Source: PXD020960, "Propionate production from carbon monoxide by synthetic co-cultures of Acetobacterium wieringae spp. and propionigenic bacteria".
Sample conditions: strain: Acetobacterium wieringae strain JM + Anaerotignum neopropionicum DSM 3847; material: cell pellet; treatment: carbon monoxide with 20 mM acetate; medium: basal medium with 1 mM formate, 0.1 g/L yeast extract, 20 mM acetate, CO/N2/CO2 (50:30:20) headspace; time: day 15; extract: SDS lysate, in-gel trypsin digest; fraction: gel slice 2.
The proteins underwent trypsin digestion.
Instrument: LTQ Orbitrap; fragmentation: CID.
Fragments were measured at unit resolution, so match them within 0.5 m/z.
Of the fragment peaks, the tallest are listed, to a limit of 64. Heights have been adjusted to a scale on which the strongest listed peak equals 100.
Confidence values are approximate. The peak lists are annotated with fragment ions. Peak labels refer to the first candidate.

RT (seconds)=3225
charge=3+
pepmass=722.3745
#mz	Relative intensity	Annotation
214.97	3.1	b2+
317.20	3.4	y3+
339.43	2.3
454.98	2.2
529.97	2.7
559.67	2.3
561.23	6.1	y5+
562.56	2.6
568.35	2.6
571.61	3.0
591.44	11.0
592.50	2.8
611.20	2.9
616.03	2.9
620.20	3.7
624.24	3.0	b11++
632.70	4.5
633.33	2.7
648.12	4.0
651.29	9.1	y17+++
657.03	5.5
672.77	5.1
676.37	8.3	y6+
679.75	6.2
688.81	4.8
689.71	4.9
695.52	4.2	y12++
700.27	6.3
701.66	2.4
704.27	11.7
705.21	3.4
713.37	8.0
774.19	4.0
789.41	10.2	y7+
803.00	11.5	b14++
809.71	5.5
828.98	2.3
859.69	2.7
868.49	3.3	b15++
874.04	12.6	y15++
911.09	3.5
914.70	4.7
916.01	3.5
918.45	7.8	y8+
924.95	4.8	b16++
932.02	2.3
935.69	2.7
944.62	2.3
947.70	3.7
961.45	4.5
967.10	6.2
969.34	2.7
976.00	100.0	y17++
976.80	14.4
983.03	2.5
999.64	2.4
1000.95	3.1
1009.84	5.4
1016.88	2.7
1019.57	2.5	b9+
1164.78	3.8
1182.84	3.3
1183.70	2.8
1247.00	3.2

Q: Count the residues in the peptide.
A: 19 residues.

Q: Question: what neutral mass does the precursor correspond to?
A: A neutral mass of 2164.102 Da follows from (m/z − 1.00728) × 3.

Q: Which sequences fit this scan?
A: TLGFEDLKDDLELDMIGLK [very strong, 99%]

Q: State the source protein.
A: Electron transfer flavoprotein small subunit (acrB_2, A0A136WBL4, Anaerotignum neopropionicum), residues 202 to 220.